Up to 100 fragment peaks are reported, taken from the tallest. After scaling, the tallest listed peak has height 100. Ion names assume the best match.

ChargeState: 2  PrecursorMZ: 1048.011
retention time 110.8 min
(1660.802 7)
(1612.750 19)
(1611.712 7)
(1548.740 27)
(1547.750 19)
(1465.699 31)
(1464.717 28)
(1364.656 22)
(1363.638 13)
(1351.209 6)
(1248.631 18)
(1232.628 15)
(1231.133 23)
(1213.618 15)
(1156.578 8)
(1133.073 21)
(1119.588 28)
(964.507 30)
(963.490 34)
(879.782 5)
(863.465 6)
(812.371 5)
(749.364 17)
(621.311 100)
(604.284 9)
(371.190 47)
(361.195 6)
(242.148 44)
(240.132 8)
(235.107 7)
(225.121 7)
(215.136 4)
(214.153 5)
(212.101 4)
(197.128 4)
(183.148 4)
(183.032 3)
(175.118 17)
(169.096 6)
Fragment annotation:
175.118 y1
361.195 y2
621.311 y4
749.364 y5
963.490 y7
1119.588 y9
1248.631 y10
1363.638 y11
1464.717 y12
242.148 b2
371.190 b3
604.284 y4-17
225.121 b2-17
214.153 a2
197.128 internal-TL-18
215.136 internal-TL
Top hit: LQEIM(+15.99)TDEGVTLQPYWR (almost certain)
Modified residues: oxidation on M5
Chemical formula: C93H143N23O30S
Calculated mass: 2094.0092 Da
Share of listed intensity explained: 56%
Backbone bonds with an ion: 11 of 16
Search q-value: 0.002
Measured neutral mass: 2094.007 Da

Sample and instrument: The proteins underwent trypsin digestion. Note that the instrument was Q Exactive.